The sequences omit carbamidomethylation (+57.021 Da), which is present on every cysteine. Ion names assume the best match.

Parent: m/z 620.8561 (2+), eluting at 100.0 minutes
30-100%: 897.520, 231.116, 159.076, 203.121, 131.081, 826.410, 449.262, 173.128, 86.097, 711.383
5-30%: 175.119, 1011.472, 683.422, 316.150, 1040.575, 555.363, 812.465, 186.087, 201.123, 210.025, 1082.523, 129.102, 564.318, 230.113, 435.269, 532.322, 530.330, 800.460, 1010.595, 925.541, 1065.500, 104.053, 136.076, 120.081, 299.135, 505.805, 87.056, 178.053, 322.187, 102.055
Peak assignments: y1 = 175.119, y4 = 530.330, y7 = 800.460, y8 = 897.520, y8²⁺ = 449.262, y9 = 1010.595, y9²⁺ = 505.805, b2 = 231.116, b7 = 711.383, a2 = 203.121, L/I immonium = 86.097, N immonium = 87.056, E immonium = 102.055, M immonium = 104.053
Assignment: MVLPGNVIIER
Probability correct: 99%
Could also be: none
Monoisotopic mass: 1239.7009 Da
Precursor error: -2.6 ppm
Intensity explained: 43%
Backbone bonds with an ion: 5 of 10
Order not shown by the fragments: M1-V2, G5-V7, I8-E10
Likely interfering peptide: SLDLEQGPLLR/2 at m/z 620.85, with b2 = 201.123, b3 = 316.150, y5 = 555.363, y6 = 683.422, y7 = 812.465, y8 = 925.541, y9 = 1040.575

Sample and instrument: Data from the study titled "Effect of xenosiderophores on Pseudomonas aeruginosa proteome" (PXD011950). This sample is of Pseudomonas aeruginosa PAO1 origin. Sample conditions: strain: PAO1; material: cell lysate; medium: iron-starvation medium. Peptides were generated by digestion with trypsin. Instrument of acquisition: Q Exactive.